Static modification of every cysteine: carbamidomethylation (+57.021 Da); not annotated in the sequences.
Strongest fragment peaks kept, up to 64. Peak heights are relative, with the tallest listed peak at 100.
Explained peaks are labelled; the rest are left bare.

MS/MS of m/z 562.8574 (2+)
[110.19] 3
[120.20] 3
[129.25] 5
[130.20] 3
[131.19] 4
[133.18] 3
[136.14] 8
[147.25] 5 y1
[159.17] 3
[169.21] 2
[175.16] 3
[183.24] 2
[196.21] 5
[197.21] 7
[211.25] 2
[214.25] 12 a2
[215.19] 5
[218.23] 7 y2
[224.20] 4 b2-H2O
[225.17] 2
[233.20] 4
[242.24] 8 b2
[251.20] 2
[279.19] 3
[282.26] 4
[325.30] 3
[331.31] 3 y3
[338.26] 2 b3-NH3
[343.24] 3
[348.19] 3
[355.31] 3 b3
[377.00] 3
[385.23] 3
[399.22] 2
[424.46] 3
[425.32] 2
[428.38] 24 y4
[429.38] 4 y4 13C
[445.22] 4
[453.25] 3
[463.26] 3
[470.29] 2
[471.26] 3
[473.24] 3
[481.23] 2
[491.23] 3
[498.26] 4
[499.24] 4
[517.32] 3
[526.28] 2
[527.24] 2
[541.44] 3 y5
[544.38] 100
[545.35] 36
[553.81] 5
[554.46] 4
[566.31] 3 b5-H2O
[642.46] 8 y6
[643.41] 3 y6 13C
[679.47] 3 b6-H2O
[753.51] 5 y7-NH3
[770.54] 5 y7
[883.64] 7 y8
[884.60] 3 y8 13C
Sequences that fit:
1. QLLQTLPLAK - 99%
Modified residues: none | Matched intensity: 29% | Bond coverage: 8 of 9 | Observed mass: 1123.700 Da | Stretches of unproven order: Q1-L2

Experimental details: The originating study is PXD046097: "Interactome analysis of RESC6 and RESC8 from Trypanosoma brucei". The sample was sourced from Trypanosoma brucei. Proteins were cut into peptides with trypsin. Mass spectrometer Orbitrap Fusion Lumos, fragmentation HCD. Fragment m/z values are accurate only to about 0.5.